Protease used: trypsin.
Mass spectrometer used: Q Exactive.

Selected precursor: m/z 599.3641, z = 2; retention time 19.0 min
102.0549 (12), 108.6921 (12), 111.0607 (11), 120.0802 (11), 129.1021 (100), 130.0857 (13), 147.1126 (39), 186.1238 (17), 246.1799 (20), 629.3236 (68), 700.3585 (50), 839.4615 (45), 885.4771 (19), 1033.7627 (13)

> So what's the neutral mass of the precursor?
1196.714 Da, from (m/z − 1.00728) × 2.

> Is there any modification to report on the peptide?
No, there is none to report.

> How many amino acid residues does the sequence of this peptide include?
11 residues.

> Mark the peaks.
147.11 [y1 +K] | 246.18 [y2 +V] | 186.12 [b2 +KG] | 629.32 [b6] | 839.46 [b8 +PI] | 129.10 [y1-H2O] | 130.09 [y1-NH3]

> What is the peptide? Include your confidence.
KGTLDNPIIVK
Est. probability: 99%

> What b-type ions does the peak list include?
b2, b6 and b8.

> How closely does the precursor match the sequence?
The mass error is +0.6 ppm, as the calculated m/z is 599.3637.

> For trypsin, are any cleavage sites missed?
Cleavage was missed after K1, for a total of 1.

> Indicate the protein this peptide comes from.
Cytochrome c oxidase subunit 4, mitochondrial (AFUA_2G03010, Q4WI57, Aspergillus fumigatus), residues 100 to 110.